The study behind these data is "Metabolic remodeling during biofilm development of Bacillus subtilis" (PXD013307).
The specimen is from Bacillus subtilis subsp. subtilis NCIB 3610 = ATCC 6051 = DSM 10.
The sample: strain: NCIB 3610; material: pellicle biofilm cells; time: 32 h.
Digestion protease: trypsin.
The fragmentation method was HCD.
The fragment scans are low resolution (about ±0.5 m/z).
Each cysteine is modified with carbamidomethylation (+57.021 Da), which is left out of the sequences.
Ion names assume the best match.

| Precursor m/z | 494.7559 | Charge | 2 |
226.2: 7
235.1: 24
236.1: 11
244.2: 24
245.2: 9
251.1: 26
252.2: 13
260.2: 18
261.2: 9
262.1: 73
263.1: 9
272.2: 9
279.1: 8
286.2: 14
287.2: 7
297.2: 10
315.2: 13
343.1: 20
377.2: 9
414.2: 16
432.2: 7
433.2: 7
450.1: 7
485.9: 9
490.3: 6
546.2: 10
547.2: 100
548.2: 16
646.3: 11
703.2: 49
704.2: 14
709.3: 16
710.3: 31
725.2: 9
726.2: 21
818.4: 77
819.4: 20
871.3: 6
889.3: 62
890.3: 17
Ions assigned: [(262.1, "y2+ +SR"), (377.2, "y3+ +D"), (490.3, "y4+ +L"), (547.2, "y5+ +G"), (646.3, "y6+ +V"), (703.2, "y7+ +G"), (818.4, "y8+ +D"), (889.3, "y9+ +A"), (286.2, "b3+ +VAD"), (343.1, "b4+ +G"), (244.2, "y2-H2O+"), (871.3, "y9-H2O+"), (709.3, "b8-H2O+"), (315.2, "a4+"), (485.9, "parent-H2O++"), (548.2, "y5+ isotope"), (704.2, "y7+ isotope"), (819.4, "y8+ isotope"), (890.3, "y9+ isotope")]
Best candidate: VADGVGLDSR, probability 99%
Elemental formula: C40H69N13O16
Calculated monoisotopic mass: 987.4985 Da
Precursor mass error: -1.3 ppm
Backbone bonds with an ion: 8 of 9
From protein: UDP-glucose 6-dehydrogenase TuaD (tuaD, O32271)
Position in protein: 236-245
Precursor neutral mass: 987.497 Da